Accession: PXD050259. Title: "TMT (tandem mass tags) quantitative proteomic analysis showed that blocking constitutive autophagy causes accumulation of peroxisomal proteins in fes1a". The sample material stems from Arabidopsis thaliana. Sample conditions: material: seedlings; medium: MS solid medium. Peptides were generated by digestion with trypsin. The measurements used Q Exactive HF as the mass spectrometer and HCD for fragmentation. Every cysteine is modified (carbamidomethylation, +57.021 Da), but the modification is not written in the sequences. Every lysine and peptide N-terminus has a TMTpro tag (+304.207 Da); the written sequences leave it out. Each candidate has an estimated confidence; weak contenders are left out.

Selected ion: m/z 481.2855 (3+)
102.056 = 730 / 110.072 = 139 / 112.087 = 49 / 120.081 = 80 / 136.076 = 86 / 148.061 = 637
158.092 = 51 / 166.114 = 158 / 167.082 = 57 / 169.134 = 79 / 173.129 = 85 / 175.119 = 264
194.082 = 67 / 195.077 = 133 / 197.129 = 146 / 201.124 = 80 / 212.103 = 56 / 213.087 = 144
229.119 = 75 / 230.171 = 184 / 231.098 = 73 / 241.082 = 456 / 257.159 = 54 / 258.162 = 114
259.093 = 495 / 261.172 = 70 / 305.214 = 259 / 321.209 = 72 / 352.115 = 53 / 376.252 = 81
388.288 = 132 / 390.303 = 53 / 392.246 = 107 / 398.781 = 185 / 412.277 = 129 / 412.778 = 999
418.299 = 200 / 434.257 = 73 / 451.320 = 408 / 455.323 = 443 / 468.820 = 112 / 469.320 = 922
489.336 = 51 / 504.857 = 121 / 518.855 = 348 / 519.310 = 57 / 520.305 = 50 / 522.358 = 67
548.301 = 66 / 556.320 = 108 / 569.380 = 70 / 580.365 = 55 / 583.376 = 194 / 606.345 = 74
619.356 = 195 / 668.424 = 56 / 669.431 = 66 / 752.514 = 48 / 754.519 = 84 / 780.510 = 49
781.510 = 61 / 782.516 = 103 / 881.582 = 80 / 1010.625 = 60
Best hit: SKIVEEE
Match confidence: near certain
Backbone bonds with an ion: 6 of 6
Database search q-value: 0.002
Observed mass: 1440.835 Da
Order not shown by the fragments: none
Interpreted peaks: 102.056: immonium E | 148.061: y1 | 259.093: y2-H2O | 305.214: intact tag | 392.246: b1 | 412.778: b2++ | 469.320: b3++ | 518.855: b4++ | 583.376: b5++